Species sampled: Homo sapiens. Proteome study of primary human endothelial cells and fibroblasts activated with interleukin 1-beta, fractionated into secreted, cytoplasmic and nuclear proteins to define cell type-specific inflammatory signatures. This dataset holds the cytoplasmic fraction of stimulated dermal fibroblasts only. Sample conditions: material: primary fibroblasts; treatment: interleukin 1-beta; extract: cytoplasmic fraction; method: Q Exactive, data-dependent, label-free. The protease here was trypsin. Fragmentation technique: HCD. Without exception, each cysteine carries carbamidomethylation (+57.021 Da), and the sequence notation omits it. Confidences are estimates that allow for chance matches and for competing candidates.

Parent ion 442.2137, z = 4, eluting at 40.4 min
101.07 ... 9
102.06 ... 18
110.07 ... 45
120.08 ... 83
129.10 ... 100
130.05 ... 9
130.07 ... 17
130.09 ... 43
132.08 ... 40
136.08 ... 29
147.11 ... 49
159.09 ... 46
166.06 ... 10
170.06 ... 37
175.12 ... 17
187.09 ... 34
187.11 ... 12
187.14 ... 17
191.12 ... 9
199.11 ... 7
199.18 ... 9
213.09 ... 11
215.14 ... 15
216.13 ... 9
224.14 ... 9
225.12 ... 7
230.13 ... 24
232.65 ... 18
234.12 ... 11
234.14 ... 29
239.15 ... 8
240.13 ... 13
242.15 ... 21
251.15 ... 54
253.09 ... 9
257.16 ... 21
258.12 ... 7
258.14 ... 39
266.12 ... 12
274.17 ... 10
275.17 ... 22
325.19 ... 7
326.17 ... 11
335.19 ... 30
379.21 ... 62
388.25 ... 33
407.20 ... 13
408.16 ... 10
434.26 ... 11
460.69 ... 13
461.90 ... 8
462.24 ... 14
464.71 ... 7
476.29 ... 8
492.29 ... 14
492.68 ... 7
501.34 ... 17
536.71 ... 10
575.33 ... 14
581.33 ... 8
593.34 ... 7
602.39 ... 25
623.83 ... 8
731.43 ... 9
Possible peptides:
- AWM(+15.99)DGSHRDIFVTSK [0.98]
Modifications: oxidation on M3
Chemical formula: C77H116N22O24S
Intensity explained: 38%
Bond coverage: 8 of 14
Protein: Prolow-density lipoprotein receptor-related protein 1 (LRP1, Q07954)
Measured neutral mass: 1764.826 Da
Order taken from the database: A1-W2, M3-D4, G5-D9
Marked peaks: 129.10 [y1-H2O]; 120.08 [Imm-F]; 147.11 [y1]; 159.09 [y3-H2O(2+)]; 110.07 [Imm-H]; 130.09 [y1-NH3]; 335.19 [y3]; 234.14 [y2]; 230.13 [a2]; 434.26 [y4]; 536.71 [b9(2+)]; 216.13 [y2-H2O]; 581.33 [y5]; 623.83 [y11(2+)]; 258.12 [b2]